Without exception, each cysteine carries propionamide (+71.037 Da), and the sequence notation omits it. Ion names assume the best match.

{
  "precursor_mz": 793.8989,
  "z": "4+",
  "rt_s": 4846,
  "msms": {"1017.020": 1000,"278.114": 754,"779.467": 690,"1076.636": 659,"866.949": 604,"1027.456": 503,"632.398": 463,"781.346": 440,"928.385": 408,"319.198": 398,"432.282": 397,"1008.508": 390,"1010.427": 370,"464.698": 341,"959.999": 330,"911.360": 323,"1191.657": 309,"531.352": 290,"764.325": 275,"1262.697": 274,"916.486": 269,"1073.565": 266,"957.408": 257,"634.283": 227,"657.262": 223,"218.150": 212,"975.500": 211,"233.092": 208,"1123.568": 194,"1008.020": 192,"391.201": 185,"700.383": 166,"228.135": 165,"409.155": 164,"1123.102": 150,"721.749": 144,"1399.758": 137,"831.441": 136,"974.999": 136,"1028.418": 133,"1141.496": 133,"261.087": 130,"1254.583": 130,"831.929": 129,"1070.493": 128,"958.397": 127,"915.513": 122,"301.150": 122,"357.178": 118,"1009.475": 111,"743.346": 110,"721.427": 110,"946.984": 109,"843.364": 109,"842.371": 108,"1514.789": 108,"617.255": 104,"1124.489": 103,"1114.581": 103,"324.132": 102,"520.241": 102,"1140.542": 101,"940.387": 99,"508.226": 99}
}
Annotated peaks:
y2 +AK: 218.150
y3 +T: 319.198
y4 +L: 432.282
y5 +V: 531.352
y6 +T: 632.398
y7 +F: 779.467
y10 +PSI: 1076.636
y11 +D: 1191.657
y12 +A: 1262.697
y13 +H: 1399.758
y13²⁺: 700.383
y14 +D: 1514.789
y16²⁺ +AF: 866.949
y17²⁺ +V: 916.486
y18²⁺ +S: 959.999
y19²⁺ +N: 1017.020
y20²⁺ +I: 1073.565
y21²⁺ +V: 1123.102
b2 +YN: 278.114
b3 +L: 391.201
b4 +E: 520.241
b5 +N: 634.283
b6 +F: 781.346
b7 +M[+15.9949]: 928.385
b8 +V: 1027.456
b9 +I: 1140.542
b10 +N: 1254.583
y19-H2O²⁺: 1008.020
y19-NH3²⁺: 1008.508
y21-NH3²⁺: 1114.581
b2-NH3: 261.087
b5-NH3: 617.255
b6-NH3: 764.325
b7-NH3: 911.360
b8-NH3: 1010.427
int NL: 228.135
int NSV: 301.150
int DHA: 324.132
int NLE: 357.178
int NFM[+15.9949]: 409.155
int NFM[+15.9949]V: 508.226
Putative IDs:
1. YNLENFM[+15.9949]VINSVAFDHADPSIFTVLTAK (0.99)
Monoisotopic mass: 3171.5587 Da; Mass error: +2.5 ppm; Intensity explained: 78%; From protein: Homogentisate 1,2-dioxygenase (HGD, A0A3Q1N7G4); Position in protein: 344-371; Taxon: Bos taurus; Observed mass: 3171.566 Da

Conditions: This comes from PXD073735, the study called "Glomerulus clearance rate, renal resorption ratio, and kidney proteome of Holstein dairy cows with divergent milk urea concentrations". Organism of origin: Bos taurus. The sample: strain: German Holstein; material: kidney cortex and medulla; medium: total mixed ration, 15% crude protein. The protein sample was treated with trypsin for digestion. Acquisition was done on Q Exactive HF.